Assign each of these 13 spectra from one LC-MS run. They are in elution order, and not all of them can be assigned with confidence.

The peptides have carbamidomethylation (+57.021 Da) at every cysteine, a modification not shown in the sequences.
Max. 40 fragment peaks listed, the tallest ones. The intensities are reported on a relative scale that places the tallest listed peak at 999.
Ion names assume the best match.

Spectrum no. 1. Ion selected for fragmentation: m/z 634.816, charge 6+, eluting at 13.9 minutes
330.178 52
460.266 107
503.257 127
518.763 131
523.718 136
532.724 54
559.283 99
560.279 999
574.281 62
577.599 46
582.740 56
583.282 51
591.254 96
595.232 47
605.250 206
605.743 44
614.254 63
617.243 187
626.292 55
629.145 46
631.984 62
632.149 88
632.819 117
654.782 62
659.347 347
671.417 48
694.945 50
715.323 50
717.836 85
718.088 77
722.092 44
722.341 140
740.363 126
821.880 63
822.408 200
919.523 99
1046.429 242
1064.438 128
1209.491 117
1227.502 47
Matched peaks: 559.283 is y5; 518.763 is y9^2+; 583.282 is y10^2+; 632.819 is y11^2+; 740.363 is y13^2+; 919.523 is b8; 460.266 is b8^2+; 330.178 is y3-NH3; 574.281 is y10-H2O^2+; 631.984 is p-NH3^6+; 632.149 is p-NH3^6+ 13C
Leading candidate: KEPKPEPLPLGSQQEHEQSGQNTVEPHKDPDATR
Estimated probability: 0.60
Next best: other (0.40)

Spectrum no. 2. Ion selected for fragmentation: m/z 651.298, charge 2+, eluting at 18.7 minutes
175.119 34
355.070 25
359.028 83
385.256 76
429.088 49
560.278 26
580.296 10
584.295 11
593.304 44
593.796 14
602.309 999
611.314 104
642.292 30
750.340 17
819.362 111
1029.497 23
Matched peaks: 642.292 is p-H2O^2+
Leading candidate: M[Oxidation]VHIDEEMGPK
Estimated probability: 0.35
Next best: MVHIDEEM[Oxidation]GPK (0.25); other (0.40)
Localization is not certain.

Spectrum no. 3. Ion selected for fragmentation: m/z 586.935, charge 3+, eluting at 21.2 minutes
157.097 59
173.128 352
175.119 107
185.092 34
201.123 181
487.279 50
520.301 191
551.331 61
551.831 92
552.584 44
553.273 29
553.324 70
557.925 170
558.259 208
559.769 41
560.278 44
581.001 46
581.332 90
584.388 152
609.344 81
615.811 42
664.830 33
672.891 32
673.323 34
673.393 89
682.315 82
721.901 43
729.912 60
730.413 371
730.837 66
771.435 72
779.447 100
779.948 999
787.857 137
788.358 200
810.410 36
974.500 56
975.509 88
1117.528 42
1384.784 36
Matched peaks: 175.119 is y1; 553.273 is y4; 682.315 is y5; 810.410 is y6; 1117.528 is y9; 615.811 is y10^2+; 673.323 is y11^2+; 730.837 is y12^2+; 787.857 is y13^2+; 557.925 is y14^3+; 185.092 is b2; 157.097 is a2; 558.259 is y14^3+ 13C; 788.358 is y13^2+ 13C
Leading candidate: SPNDDISGYKENYTR
Estimated probability: 0.90

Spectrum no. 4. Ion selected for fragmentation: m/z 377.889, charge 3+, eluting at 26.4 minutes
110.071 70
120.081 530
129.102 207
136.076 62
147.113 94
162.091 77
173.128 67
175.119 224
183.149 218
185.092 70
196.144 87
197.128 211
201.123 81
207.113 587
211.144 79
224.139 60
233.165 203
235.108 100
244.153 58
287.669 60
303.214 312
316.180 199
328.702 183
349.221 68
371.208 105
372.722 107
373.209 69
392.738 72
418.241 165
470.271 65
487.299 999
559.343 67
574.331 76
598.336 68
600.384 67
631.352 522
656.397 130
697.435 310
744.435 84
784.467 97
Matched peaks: 175.119 is y1; 303.214 is y2; 487.299 is y4; 244.153 is y4^2+; 600.384 is y5; 697.435 is y6; 349.221 is y6^2+; 784.467 is y7; 392.738 is y7^2+; 235.108 is b2; 470.271 is y4-NH3; 207.113 is a2; 173.128 is internal IS-CO; 183.149 is internal PI-CO; 185.092 is internal SP; 201.123 is internal IS; 211.144 is internal PI; 120.081 is imm F
Leading candidate: SFISPIPSKR
Estimated probability: 0.99
Probably mixed in: QIFLGGVDKR, 3+, precursor 378.22. Ions: 418.241 is y3; 574.331 is y5; 631.352 is y6; 744.435 is y7

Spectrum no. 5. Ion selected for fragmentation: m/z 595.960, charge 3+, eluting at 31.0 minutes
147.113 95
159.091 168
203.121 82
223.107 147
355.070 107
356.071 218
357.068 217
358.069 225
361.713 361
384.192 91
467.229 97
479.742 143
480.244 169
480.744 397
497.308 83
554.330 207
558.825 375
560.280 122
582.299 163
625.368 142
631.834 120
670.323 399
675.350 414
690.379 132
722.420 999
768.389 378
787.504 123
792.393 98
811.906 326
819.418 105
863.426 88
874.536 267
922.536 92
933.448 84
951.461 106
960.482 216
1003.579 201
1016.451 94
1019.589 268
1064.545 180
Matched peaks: 147.113 is y1; 690.379 is y8; 819.418 is y9; 582.299 is y12^2+; 631.834 is y13^2+; 675.350 is y14^2+; 768.389 is y15^2+; 811.906 is y16^2+; 223.107 is a2; 159.091 is imm W
Leading candidate: YSWSVTDKEGAGSSALK
Estimated probability: 0.99
Probably mixed in: M[Oxidation]EKPPAPPSLPAGPPGVK, 3+, precursor 595.99. Ions: 497.308 is y5; 554.330 is y6; 625.368 is y7; 670.323 is b6; 722.420 is y8; 922.536 is y10; 951.461 is b9; 1019.589 is y11; 1064.545 is b10

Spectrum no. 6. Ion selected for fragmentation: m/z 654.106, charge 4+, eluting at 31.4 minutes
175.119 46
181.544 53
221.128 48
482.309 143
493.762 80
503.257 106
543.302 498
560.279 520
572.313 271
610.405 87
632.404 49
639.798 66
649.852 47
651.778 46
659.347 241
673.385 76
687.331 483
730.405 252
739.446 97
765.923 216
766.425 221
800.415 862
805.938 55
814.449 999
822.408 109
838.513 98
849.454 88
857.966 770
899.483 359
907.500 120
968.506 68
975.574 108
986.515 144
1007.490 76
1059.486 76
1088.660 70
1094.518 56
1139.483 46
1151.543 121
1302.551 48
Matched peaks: 175.119 is y1; 482.309 is y4; 610.405 is y5; 739.446 is y6; 838.513 is y7; 975.574 is y8; 1088.660 is y9; 673.385 is y11^2+; 730.405 is y12^2+; 765.923 is y13^2+; 814.449 is y14^2+; 543.302 is y14^3+; 857.966 is y15^2+; 907.500 is y16^2+; 687.331 is b7; 800.415 is b8; 899.483 is b9; 986.515 is b10; 493.762 is b10^2+; 805.938 is y14-NH3^2+; 849.454 is y15-NH3^2+; 968.506 is b10-H2O; 649.852 is p-NH3^4+; 766.425 is y13^2+ 13C
Leading candidate: KGEVASDLVSPANQELHVEKPLPR
Estimated probability: 0.99
Probably mixed in: NAHSATTWSGQYVGGAEAR, 3+, precursor 654.97. Ions: 503.257 is y5; 560.279 is y6; 659.347 is y7; 822.408 is y8; 1007.490 is y10; 1094.518 is y11

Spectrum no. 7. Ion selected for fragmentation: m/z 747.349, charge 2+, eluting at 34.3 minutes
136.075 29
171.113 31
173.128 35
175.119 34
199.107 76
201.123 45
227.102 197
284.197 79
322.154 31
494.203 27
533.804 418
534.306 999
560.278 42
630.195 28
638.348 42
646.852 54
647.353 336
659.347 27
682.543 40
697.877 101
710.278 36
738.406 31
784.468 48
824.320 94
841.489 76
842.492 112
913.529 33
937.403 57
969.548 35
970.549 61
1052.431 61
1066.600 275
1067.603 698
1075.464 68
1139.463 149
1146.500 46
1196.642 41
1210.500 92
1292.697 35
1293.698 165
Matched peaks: 175.119 is y1; 322.154 is y2; 494.203 is y4; 710.278 is y6; 824.320 is y7; 937.403 is y8; 1052.431 is y9; 1139.463 is y10; 1210.500 is y11; 171.113 is b2; 284.197 is b3; 1075.464 is y10-CH4SO; 1146.500 is y11-CH4SO
Leading candidate: GLLASDLNTDGDM[Oxidation]R
Estimated probability: 0.90
Probably mixed in: VTPEPGAGPTQGLLR, 2+, precursor 746.91. Ions: 201.123 is b2; 784.468 is y7; 841.489 is y8; 969.548 is y10; 1066.600 is y11; 1292.697 is y13

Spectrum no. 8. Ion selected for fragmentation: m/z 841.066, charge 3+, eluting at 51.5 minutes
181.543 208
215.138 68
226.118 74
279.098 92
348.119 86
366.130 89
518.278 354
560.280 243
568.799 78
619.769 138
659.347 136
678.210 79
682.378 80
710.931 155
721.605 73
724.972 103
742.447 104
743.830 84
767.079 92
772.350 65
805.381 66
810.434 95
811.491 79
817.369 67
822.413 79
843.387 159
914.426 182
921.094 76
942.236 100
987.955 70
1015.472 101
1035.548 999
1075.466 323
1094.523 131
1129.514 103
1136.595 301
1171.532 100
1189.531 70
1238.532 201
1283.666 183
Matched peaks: 682.378 is y6; 810.434 is y7; 1035.548 is y9; 518.278 is y9^2+; 1136.595 is y10; 568.799 is y10^2+; 1283.666 is y11; 817.369 is b9; 1075.466 is b12; 1238.532 is b13; 987.955 is y18-H2O^2+; 226.118 is internal PQ
Leading candidate: LPSSSGNSSSGNYFTPQQTSSFLK
Estimated probability: 0.90

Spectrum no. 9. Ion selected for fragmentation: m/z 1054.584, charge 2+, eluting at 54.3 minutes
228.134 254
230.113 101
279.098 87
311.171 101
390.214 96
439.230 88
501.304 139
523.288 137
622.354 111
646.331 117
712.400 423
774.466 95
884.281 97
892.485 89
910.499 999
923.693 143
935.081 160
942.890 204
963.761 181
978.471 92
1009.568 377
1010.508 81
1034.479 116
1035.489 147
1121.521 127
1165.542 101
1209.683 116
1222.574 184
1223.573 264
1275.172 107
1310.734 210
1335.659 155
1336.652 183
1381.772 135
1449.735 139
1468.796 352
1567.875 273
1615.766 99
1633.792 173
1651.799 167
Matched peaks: 501.304 is y5; 712.400 is y7; 910.499 is y9; 1009.568 is y10; 1209.683 is y12; 1310.734 is y13; 1381.772 is y14; 1468.796 is y15; 1567.875 is y16; 892.485 is y9-H2O; 523.288 is b6-H2O; 622.354 is b7-H2O
Leading candidate: AATPTVVSATSLVPTPNPISGK
Estimated probability: 0.90

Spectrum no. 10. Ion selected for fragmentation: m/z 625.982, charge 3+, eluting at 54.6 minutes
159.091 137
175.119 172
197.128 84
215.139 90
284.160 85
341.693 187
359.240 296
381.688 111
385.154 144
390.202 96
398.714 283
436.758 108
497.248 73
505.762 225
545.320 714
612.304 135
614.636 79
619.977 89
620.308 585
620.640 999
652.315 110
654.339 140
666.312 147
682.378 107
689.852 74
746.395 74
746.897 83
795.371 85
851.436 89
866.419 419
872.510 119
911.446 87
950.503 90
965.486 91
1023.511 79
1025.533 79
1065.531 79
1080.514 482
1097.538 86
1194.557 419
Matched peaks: 175.119 is y1; 359.240 is y3; 545.320 is y4; 682.378 is y5; 341.693 is y5^2+; 398.714 is y6^2+; 911.446 is y7; 505.762 is y8^2+; 689.852 is y11^2+; 746.395 is y12^2+; 385.154 is b3; 654.339 is b5; 866.419 is b7; 965.486 is b8; 1080.514 is b9; 1194.557 is b10; 666.312 is b11^2+; 390.202 is y6-NH3^2+; 497.248 is y8-NH3^2+; 197.128 is a2; 619.977 is p-H2O^3+; 620.308 is p-NH3^3+; 159.091 is imm W; 620.640 is p-NH3^3+ 13C; 746.897 is y12^2+ 13C
Leading candidate: [Gln->pyro-Glu]-QLCLRPDVDNHWALR
Estimated probability: 0.99

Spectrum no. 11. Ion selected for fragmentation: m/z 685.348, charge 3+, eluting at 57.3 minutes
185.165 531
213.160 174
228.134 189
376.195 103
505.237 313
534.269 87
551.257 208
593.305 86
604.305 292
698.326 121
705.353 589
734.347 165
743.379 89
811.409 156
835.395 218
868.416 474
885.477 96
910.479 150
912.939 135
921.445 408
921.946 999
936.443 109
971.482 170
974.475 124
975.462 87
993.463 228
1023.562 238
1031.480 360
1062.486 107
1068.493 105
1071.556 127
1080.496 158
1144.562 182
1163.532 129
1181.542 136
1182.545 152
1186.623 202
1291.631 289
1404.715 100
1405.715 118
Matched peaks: 376.195 is y3; 505.237 is y4; 604.305 is y5; 705.353 is y6; 868.416 is y7; 1031.480 is y8; 1144.562 is y9; 1291.631 is y10; 1404.715 is y11; 921.445 is y16^2+; 213.160 is b2; 910.479 is b9; 1023.562 is b10; 1186.623 is b11; 912.939 is y16-NH3^2+; 185.165 is a2; 1405.715 is y11 13C
Leading candidate: LVGEGGHLFLYYTVENSR
Estimated probability: 0.99

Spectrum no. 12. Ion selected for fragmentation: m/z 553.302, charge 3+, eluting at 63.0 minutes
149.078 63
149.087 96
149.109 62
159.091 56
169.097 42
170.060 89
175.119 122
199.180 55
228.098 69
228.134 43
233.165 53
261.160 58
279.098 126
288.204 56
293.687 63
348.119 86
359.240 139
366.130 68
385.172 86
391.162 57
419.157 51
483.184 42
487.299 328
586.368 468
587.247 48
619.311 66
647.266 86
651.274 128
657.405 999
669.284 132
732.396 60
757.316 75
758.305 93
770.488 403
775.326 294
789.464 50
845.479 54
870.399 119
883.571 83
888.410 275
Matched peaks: 175.119 is y1; 288.204 is y2; 359.240 is y3; 487.299 is y4; 586.368 is y5; 293.687 is y5^2+; 657.405 is y6; 770.488 is y7; 883.571 is y8; 647.266 is b5; 775.326 is b6; 888.410 is b7; 757.316 is b6-H2O; 758.305 is b6-NH3; 870.399 is b7-H2O; 228.134 is internal VQ; 159.091 is imm W
Leading candidate: WTTEEQLLAVQAIR
Estimated probability: 0.99

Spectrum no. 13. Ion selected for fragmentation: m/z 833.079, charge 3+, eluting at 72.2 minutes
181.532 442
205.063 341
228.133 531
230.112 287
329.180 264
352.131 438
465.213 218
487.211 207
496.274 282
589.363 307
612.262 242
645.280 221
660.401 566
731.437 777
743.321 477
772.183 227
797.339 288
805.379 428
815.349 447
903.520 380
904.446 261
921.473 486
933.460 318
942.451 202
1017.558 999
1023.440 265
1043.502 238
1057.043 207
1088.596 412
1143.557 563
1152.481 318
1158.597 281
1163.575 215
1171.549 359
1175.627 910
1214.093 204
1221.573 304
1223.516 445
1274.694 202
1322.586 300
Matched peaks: 589.363 is y5; 660.401 is y6; 731.437 is y7; 903.520 is y9; 1017.558 is y10; 1088.596 is y11; 1175.627 is y12; 1274.694 is y13; 205.063 is b2; 352.131 is b3; 465.213 is b4; 1023.440 is b9; 1152.481 is b10; 1223.516 is b11; 1322.586 is b12; 1158.597 is y12-NH3; 329.180 is internal LSQ
Leading candidate: GM[Oxidation]FLSQEDVEAVSANATAATTVLR
Estimated probability: 0.99

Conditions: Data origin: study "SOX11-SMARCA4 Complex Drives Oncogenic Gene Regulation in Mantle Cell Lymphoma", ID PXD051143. Source species: Homo sapiens. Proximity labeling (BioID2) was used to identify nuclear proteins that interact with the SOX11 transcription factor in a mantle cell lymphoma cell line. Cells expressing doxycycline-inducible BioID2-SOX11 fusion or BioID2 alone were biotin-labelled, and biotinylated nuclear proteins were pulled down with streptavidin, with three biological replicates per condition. The sample: strain: JVM2; material: nuclear protein extract; genotype: BioID2-SOX11 fusion; treatment: doxycycline 0.1 ug/mL and biotin 50 uM; time: 24 h; extract: streptavidin pull-down of biotinylated proteins. Cleavage enzyme: trypsin. Spectra from Orbitrap Fusion Lumos, fragmentation method HCD.